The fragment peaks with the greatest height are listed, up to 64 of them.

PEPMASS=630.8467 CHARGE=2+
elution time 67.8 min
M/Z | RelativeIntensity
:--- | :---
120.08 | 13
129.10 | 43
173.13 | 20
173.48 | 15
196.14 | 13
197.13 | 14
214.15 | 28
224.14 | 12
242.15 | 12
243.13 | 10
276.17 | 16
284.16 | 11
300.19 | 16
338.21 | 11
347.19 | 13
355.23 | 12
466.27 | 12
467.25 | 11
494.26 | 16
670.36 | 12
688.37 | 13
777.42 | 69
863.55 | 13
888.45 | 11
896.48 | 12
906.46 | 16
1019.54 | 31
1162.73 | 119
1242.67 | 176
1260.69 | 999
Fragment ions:
347.19 y3
494.26 y4
777.42 y7
906.46 y8
1019.54 y9
242.15 b2
355.23 b3
888.45 y8-H2O
224.14 b2-H2O
338.21 b3-NH3
466.27 b4-H2O
467.25 b4-NH3
896.48 b8-H2O
214.15 a2
120.08 F immonium
ID: QLIEPSVFKEA
ID confidence: 99%
Lower-ranked matches: none found
PTMs: none; Calculated mass: 1259.6762 Da; Matched intensity: 16%; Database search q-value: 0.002; Order not fixed by the main ion series: Q1-L2, P5-V7, K9-A11

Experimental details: Sample from Homo sapiens. The sample: run type: fraction series; strain: SK-N-MC expressing HLA-A*02:01; material: cells; health: Ewing sarcoma; treatment: untreated; extract: HLA class I peptides (bb7.2 immunoprecipitation); fraction: 3. No protease was added before measurement. MS/MS acquired on Orbitrap Fusion.